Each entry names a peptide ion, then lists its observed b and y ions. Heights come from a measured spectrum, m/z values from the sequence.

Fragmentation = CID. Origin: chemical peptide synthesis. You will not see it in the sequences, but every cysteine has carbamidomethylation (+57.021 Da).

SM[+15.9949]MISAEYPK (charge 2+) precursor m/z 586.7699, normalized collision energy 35
235.07 26 = b2
244.17 11 = y2
304.16 1 = y5(2+)
366.12 31 = b3
404.22 1 = y7(2+)
407.23 19 = y3
469.74 1 = y8(2+)
479.20 31 = b4
536.27 9 = y4
543.25 5 = y9(2+)
566.23 8 = b5
607.31 19 = y5
637.27 3 = b6
694.34 92 = y6
766.31 10 = b7
807.42 47 = y7
929.37 17 = b8
938.47 100 = y8
1026.43 1 = b9
1085.50 1 = y9

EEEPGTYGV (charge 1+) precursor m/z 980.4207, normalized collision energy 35
338.17 1 = y3
388.14 1 = b3
439.22 1 = y4
485.19 1 = b4
496.24 1 = y5
542.21 1 = b5
593.29 100 = y6
643.26 7 = b6
722.34 9 = y7
806.32 55 = b7
851.38 1 = y8
863.34 7 = b8

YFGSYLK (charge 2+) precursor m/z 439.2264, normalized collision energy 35
147.11 2 = y1
260.20 3 = y2
284.16 7 = y5(2+)
311.14 30 = b2
357.69 1 = y6(2+)
368.16 2 = b3
423.26 2 = y3
455.19 1 = b4
510.29 2 = y4
567.31 100 = y5
618.26 1 = b5
714.38 13 = y6
731.34 3 = b6

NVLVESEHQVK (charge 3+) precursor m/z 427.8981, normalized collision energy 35
147.11 1 = y1
214.12 8 = b2
246.18 1 = y2
256.15 1 = y4(2+)
320.67 1 = y5(2+)
327.20 2 = b3
364.19 1 = y6(2+)
374.24 1 = y3
428.71 1 = y7(2+)
454.73 1 = b8(2+)
478.25 10 = y8(2+)
511.30 1 = y4
518.76 1 = b9(2+)
534.79 100 = y9(2+)
555.31 1 = b5
568.29 1 = b10(2+)
584.32 2 = y10(2+)
640.34 1 = y5
642.35 1 = b6
727.37 1 = y6
771.39 1 = b7
856.42 1 = y7
955.48 1 = y8

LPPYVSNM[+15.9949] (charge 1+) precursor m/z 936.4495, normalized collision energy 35
280.10 1 = y2
308.20 1 = b3
367.13 4 = y3
466.20 9 = y4
471.26 15 = b4
570.33 100 = b5
629.26 6 = y5
657.36 19 = b6
726.31 63 = y6
771.40 43 = b7
823.37 63 = y7

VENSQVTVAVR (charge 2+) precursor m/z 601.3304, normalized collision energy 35
175.12 6 = y1
229.12 23 = b2
273.17 1 = y5(2+)
274.19 10 = y2
343.16 10 = b3
345.22 49 = y3
386.74 2 = y7(2+)
430.19 15 = b4
430.25 15 = y8(2+)
444.29 21 = y4
487.27 34 = y9(2+)
545.34 100 = y5
551.80 15 = y10(2+)
558.25 25 = b5
644.41 99 = y6
657.32 23 = b6
758.37 7 = b7
772.47 46 = y7
857.44 19 = b8
859.50 27 = y8
928.47 7 = b9
973.54 67 = y9
1027.54 15 = b10
1102.59 1 = y10

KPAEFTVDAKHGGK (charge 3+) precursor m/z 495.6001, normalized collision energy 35
147.11 1 = y1
204.13 1 = y2
226.15 2 = b2
261.16 6 = y3
263.66 1 = y5(2+)
287.16 1 = b5(2+)
297.19 1 = b3
299.18 33 = y6(2+)
337.68 1 = b6(2+)
356.69 6 = y7(2+)
387.21 1 = b7(2+)
398.21 19 = y4
406.22 3 = y8(2+)
426.23 2 = b4
456.75 2 = y9(2+)
480.25 2 = b9(2+)
526.31 5 = y5
530.28 5 = y10(2+)
544.29 3 = b10(2+)
573.30 4 = b5
594.80 10 = y11(2+)
597.35 8 = y6
612.82 3 = b11(2+)
630.32 11 = y12(2+)
641.33 3 = b12(2+)
669.84 69 = b13(2+)
674.35 10 = b6
678.85 100 = y13(2+)
712.37 18 = y7
773.42 4 = b7
811.44 4 = y8
888.45 18 = b8
912.49 2 = y9
959.48 5 = b9
1059.56 1 = y10
1087.58 1 = b10
1188.60 1 = y11
1259.64 1 = y12

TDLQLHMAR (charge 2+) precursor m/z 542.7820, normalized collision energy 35
175.12 6 = y1
217.08 7 = b2
246.16 12 = y2
257.63 3 = y4(2+)
314.17 1 = y5(2+)
330.17 8 = b3
377.20 25 = y3
378.20 7 = y6(2+)
434.74 100 = y7(2+)
458.22 10 = b4
492.26 13 = y8(2+)
514.26 59 = y4
571.31 11 = b5
627.34 55 = y5
708.37 13 = b6
755.40 27 = y6
839.41 9 = b7
868.48 10 = y7
910.45 12 = b8
983.51 1 = y8

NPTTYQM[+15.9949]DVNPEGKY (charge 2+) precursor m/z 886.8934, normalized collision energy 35
310.18 3 = y2
313.15 2 = b3
367.20 16 = y3
414.20 3 = b4
461.22 1 = y8(2+)
496.24 3 = y4
577.26 3 = b5
593.29 100 = y5
598.77 1 = y10(2+)
680.30 4 = y11(2+)
705.32 11 = b6
707.34 54 = y6
730.82 3 = y12(2+)
781.35 16 = y13(2+)
796.36 3 = b14(2+)
806.40 15 = y7
829.87 58 = y14(2+)
852.36 8 = b7
921.43 17 = y8
967.38 11 = b8
1066.45 39 = b9
1068.47 21 = y9
1180.49 76 = b10
1196.53 21 = y10
1277.55 2 = b11
1359.59 29 = y11
1406.59 17 = b12
1460.64 25 = y12
1463.61 7 = b13
1561.68 5 = y13
1591.71 1 = b14